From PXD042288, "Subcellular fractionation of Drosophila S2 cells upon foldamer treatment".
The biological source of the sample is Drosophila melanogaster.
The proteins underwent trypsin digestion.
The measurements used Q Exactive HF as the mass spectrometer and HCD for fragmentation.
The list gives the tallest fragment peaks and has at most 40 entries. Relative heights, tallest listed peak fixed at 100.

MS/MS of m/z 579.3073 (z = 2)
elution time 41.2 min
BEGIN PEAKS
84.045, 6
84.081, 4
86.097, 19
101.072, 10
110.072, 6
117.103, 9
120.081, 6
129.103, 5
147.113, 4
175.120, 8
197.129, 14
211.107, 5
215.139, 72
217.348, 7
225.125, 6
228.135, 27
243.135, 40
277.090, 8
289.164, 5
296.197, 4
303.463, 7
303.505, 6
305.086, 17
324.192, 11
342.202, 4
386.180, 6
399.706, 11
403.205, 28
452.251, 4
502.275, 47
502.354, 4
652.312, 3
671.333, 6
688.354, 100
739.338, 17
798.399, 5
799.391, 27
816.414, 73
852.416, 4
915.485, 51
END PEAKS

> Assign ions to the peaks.
175.120 -> y1 | 289.164 -> y2 | 403.205 -> y3 | 502.275 -> y4 | 688.354 -> y5 | 816.414 -> y6 | 915.485 -> y7 | 243.135 -> b2 | 342.202 -> b3 | 386.180 -> y3-NH3 | 671.333 -> y5-NH3 | 799.391 -> y6-NH3 | 225.125 -> b2-H2O | 324.192 -> b3-H2O | 452.251 -> b4-H2O | 215.139 -> a2 | 228.135 -> internal VQ | 84.045 -> immonium E-H2O | 86.097 -> immonium L/I | 101.072 -> immonium Q

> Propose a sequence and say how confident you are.
1) EIVQWVNNR | 0.99